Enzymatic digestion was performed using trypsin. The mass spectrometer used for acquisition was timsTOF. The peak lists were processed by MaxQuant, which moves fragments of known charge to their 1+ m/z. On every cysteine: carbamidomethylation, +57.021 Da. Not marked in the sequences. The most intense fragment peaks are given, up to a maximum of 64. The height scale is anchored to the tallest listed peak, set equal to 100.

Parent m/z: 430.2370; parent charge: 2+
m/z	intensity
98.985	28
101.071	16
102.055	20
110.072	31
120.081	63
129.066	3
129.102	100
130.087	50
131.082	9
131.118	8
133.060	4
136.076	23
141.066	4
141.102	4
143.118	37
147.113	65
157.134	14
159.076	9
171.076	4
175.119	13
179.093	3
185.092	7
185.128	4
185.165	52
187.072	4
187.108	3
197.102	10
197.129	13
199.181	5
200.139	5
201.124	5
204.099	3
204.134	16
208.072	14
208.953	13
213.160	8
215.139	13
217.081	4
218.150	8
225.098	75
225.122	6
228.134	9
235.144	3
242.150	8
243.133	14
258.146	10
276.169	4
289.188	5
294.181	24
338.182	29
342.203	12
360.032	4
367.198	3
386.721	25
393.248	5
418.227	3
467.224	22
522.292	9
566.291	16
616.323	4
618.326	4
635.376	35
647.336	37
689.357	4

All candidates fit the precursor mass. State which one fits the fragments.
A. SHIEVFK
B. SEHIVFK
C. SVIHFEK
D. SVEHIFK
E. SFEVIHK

Choose A, SHIEVFK. Count of matched b and y ions: 10 for A, 7 for B, 3 for C, 5 for D and 2 for E.

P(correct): 0.99
Marked peaks:
* 147.113 = y1+
* 294.181 = y2+
* 393.248 = y3+
* 522.292 = y4+
* 635.376 = y5+
* 386.721 = y6++
* 225.098 = b2+
* 338.182 = b3+
* 467.224 = b4+
* 566.291 = b5+
* 129.102 = y1-H2O+
* 130.087 = y1-NH3+
* 276.169 = y2-H2O+
* 197.102 = a2+
* 215.139 = internal IE-CO
* 225.122 = internal IE-H2O
* 243.133 = internal IE
* 342.203 = internal IEV
* 102.055 = imm. E
* 110.072 = imm. H
* 120.081 = imm. F